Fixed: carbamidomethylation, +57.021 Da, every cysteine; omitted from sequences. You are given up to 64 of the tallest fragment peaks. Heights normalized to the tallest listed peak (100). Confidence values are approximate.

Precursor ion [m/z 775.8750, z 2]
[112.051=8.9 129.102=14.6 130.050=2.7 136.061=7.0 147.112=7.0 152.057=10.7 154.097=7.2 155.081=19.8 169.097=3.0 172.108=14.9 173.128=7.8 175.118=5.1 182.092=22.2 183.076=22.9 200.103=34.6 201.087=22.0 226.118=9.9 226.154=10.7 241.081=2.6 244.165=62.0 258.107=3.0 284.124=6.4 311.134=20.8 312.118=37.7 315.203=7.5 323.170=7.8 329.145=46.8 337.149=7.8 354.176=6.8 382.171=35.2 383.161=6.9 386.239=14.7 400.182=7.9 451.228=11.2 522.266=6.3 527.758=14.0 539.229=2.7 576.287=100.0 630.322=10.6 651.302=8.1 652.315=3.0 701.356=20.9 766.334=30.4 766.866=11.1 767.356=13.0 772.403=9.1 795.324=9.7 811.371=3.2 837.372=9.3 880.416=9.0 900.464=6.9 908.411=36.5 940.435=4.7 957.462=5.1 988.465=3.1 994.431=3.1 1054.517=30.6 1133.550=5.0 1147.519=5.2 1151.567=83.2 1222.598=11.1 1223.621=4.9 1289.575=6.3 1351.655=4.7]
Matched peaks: 129.102 y1-18 | 147.112 y1 | 169.097 int. PA | 172.108 a3 | 182.092 b3-18 | 183.076 int. AE-18 | 200.103 b3 | 201.087 int. AE | 258.107 int. GAE | 311.134 b4-18 | 329.145 b4 | 382.171 b5-18 | 400.182 b5 | 576.287 y11^2 | 766.866 p-18^2 | 767.356 p-17^2 | 1133.550 y11-18 | 1151.567 y11 | 1222.598 y12 | 1351.655 y13
Suggested sequence: AGAEAAFTFSPPAADK
Est. probability: 0.90
Calculated monoisotopic mass: 1549.7413 Da
Cleavages seen: 4 of 15
From protein: FKBP3 basic tilted helix bundle domain-containing protein (PANT1444_LOCUS16545, A0A7S0HTU9)
Position in protein: 89-104
Neutral mass: 1549.735 Da
Residues the ladder does not order: A1-A3, A6-D15

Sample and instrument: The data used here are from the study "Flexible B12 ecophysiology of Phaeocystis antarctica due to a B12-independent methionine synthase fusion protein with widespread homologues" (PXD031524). The sample was prepared from Phaeocystis antarctica. The digestion used trypsin. These spectra were measured on Q Exactive.